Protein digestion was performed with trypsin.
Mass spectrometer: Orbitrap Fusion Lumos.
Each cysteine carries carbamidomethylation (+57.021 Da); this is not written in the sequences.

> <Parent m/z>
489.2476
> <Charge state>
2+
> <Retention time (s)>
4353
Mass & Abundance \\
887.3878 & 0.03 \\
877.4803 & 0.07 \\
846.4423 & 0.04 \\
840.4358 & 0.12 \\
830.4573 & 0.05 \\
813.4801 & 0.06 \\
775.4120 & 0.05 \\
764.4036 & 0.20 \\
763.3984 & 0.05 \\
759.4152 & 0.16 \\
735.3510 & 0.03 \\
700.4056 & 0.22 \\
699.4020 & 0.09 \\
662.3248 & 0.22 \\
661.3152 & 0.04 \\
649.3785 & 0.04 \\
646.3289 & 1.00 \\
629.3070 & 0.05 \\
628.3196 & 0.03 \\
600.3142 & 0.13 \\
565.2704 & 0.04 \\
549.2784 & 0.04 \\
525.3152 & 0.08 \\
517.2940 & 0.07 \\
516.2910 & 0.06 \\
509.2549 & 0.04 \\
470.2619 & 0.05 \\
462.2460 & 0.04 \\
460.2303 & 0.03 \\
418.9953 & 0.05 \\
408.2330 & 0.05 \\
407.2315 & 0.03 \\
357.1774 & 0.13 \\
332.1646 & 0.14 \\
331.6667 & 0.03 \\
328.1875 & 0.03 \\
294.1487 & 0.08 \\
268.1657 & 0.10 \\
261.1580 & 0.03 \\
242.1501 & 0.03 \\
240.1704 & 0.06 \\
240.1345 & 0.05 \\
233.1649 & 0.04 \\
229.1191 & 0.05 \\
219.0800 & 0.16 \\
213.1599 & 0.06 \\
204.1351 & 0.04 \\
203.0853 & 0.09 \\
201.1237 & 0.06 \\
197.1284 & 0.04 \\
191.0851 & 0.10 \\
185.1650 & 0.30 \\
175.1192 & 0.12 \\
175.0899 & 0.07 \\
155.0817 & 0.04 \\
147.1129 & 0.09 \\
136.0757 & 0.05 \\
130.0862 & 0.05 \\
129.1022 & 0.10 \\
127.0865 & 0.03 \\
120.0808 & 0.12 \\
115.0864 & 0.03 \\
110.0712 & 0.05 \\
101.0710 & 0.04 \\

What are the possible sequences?
M[+15.9949]ALPSWTR [confident, 99%]

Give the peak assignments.
y1 175.12
y3 462.25
y4 549.28
y5 646.33
y6 759.42
y7 830.46
b2 219.08
b3 332.16
y5-H2O 628.32
y5-NH3 629.31
b2-CH4SO 155.08
b3-CH4SO 268.17
a2 191.09

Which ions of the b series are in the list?
b2 and b3.